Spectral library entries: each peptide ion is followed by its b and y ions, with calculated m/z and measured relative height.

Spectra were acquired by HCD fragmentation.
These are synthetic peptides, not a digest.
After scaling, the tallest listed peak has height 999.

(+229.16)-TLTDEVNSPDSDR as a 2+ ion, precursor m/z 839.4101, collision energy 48
175.119 999 y1
290.146 80 y2
331.218 519 b1
377.178 699 y3
444.302 180 b2
492.205 30 y4
545.350 100 b3
589.258 110 y5
660.377 579 b4
676.290 60 y6
789.419 370 b5
888.488 50 b6
889.401 50 y8
1002.531 30 b7
1018.444 80 y9
1133.471 20 y10

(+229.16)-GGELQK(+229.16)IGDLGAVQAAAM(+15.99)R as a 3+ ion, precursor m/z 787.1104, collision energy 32
536.332 182 b6²⁺
592.874 182 b7²⁺
678.898 999 b9²⁺
735.440 182 b10²⁺
763.951 91 b11²⁺
799.469 182 b12²⁺
849.004 182 b13²⁺
913.033 91 b14²⁺
1003.535 182 y10

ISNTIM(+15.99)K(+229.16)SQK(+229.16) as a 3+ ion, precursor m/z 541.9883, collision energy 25
201.123 85 b2
315.166 21 b3
376.276 255 y1
416.214 128 b4
474.816 276 y4²⁺
504.334 64 y2
517.299 64 b7²⁺
529.298 64 b5
548.333 999 y5²⁺
560.815 21 b8²⁺
591.366 276 y3
604.875 425 y6²⁺
624.845 21 b9²⁺
655.399 234 y7²⁺
712.421 319 y8²⁺
755.937 298 y9²⁺

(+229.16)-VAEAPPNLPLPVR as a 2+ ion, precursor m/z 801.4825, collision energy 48
175.119 509 y1
274.187 30 y2
329.239 719 b1
371.240 260 y3
400.276 579 b2
484.324 20 y4
529.318 999 b3
581.377 260 y5
600.355 909 b4
694.461 110 y6
697.408 80 b5
808.504 30 y7
905.557 90 y8
908.504 150 b7
1002.609 230 y9
1021.588 40 b8
1073.647 160 y10
1273.726 90 y12

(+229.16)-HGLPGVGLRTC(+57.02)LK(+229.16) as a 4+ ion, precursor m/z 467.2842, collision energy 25
184.118 10 b1²⁺
212.629 30 b2²⁺
269.171 60 b3²⁺
346.208 50 b5²⁺
367.229 20 b1
376.276 30 y1
424.251 210 b2
443.934 999 y10³⁺
453.773 20 y5²⁺
510.315 30 y6²⁺
537.335 549 b3
538.826 320 y7²⁺
588.360 130 y8²⁺
616.871 420 y9²⁺
665.397 490 y10²⁺
691.409 30 b5

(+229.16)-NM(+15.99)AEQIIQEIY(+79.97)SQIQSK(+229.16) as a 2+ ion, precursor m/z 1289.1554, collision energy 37
344.213 529 b1
376.276 759 y1
463.308 979 y2
491.249 170 b2
562.286 160 b3
591.366 999 y3
691.328 260 b4
704.450 450 y4
819.387 529 b5
832.509 230 y5
919.541 490 y6
932.471 430 b6
1045.555 290 b7
1162.571 310 y7
1173.614 150 b8
1275.655 180 y8
1302.656 130 b9
1404.697 50 y9
1415.740 70 b10
1645.840 190 y11
1758.924 70 y12
1873.860 50 b13

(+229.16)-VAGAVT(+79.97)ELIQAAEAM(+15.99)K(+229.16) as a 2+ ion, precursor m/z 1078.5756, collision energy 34
329.239 999 b1
376.276 759 y1
400.276 539 b2
457.297 290 b3
523.311 160 y2
528.334 879 b4
594.348 260 y3
627.403 659 b5
723.391 260 y4
794.428 340 y5
865.465 430 y6
937.459 100 b7
993.524 599 y7
1050.543 400 b8
1106.608 260 y8
1163.627 230 b9
1219.692 180 y9
1348.734 200 y10

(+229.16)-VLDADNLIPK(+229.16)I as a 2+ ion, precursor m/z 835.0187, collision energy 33
329.239 200 b1
442.323 100 b2
489.360 20 y2
557.350 260 b3
586.413 999 y3
628.387 30 b4
699.497 90 y4
743.414 170 b5
769.471 110 b10²⁺
812.581 30 y5
857.457 120 b6
926.624 80 y6
970.541 210 b7
1041.651 20 y7
1083.625 300 b8
1112.688 80 y8
1227.715 40 y9
1340.799 40 y10

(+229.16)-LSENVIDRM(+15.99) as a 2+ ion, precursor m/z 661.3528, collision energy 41
166.053 70 y1
322.154 80 y2
343.254 260 b1
430.286 140 b2
559.329 320 b3
578.830 100 b8²⁺
673.372 999 b4
763.377 10 y6
772.440 629 b5
885.524 200 b6
979.451 10 y8
1000.551 450 b7

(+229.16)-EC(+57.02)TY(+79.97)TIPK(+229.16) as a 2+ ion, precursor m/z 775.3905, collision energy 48
359.213 460 b1
376.276 280 y1
473.328 999 y2
519.243 220 b2
586.413 40 y3
620.291 220 b3
687.460 20 y4
863.321 100 b4
964.368 60 b5

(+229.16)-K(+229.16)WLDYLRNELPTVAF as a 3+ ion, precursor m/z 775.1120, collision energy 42
166.086 999 y1
237.123 310 y2
294.218 250 b1²⁺
387.257 250 b2²⁺
443.799 80 b3²⁺
501.313 899 b4²⁺
582.845 240 b5²⁺
587.428 260 b1
639.387 230 b6²⁺
717.437 150 b7²⁺
773.507 50 b2
774.459 180 b8²⁺
838.980 719 b9²⁺
895.522 310 b10²⁺
944.048 120 b11²⁺
994.572 180 b12²⁺
1001.618 440 b4
1164.682 60 b5
1277.766 60 b6
1322.710 70 y11